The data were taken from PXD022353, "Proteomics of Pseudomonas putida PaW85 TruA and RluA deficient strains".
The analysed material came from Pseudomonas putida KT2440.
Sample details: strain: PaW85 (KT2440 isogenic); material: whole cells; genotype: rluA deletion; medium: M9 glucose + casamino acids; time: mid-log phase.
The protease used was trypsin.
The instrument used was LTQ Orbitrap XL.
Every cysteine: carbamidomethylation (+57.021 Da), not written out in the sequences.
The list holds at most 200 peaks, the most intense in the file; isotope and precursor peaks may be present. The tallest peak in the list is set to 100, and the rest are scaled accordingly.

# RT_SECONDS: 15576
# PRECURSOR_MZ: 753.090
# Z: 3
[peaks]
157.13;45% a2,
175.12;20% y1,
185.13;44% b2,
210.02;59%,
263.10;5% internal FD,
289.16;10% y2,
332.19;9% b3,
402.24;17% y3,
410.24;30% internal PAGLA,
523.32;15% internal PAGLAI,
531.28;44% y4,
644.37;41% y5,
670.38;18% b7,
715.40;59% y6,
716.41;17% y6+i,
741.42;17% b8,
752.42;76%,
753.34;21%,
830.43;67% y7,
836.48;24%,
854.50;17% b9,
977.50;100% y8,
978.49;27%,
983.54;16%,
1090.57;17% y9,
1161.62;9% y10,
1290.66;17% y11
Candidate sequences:
1. AIFPAGLAILEAIFDALELNR [99%]
Chemical formula: C106H169N25O29
Monoisotopic mass: 2256.2518 Da
Bonds covered: 16 of 20
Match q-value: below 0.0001
From protein: Exopolyphosphatase (ppx, Q88CG5)
Location: 269-289
Species: Pseudomonas putida
Measured neutral mass: 2256.248 Da